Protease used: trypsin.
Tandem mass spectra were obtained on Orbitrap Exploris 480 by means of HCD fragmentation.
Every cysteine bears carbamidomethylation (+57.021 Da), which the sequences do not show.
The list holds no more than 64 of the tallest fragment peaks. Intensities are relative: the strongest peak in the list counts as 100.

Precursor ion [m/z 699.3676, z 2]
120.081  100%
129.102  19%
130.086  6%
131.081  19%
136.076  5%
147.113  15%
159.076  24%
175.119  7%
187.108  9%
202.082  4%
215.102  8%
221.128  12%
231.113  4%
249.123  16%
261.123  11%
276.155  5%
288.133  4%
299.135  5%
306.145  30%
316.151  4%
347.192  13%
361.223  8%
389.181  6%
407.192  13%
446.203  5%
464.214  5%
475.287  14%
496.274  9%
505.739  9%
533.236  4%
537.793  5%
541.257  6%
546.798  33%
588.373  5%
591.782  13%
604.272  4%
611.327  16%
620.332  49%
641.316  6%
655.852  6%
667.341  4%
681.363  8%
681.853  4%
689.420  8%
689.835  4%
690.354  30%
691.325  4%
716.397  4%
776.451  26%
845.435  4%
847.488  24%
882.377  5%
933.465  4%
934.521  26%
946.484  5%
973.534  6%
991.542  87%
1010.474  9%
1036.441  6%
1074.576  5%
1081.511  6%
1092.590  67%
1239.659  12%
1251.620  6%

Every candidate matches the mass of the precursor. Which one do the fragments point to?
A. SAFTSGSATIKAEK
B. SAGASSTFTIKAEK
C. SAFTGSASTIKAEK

C, peptide SAFTGSASTIKAEK. b and y ions matched to peaks: 18 for A, 11 for B and 21 for C.

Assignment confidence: 0.99
Identified fragments:
ion	m/z
F immonium	120.081
y1-H2O	129.102
y1-NH3	130.086
a2	131.081
y1	147.113
b2	159.076
int FT-CO	221.128
int FT-H2O	231.113
int FT	249.123
y2	276.155
b3-H2O	288.133
b3	306.145
y3	347.192
b4-H2O	389.181
b4	407.192
b5-H2O	446.203
b5	464.214
y4	475.287
y10²⁺	496.274
b6-H2O	533.236
y11-H2O²⁺	537.793
y11²⁺	546.798
y5	588.373
b7-H2O	604.272
y12-H2O²⁺	611.327
y12²⁺	620.332
y13²⁺	655.852
y6	689.420
y7	776.451
y8	847.488
y9	934.521
y10-H2O	973.534
y10	991.542
y11-H2O	1074.576
y11	1092.590
y12	1239.659
b13	1251.620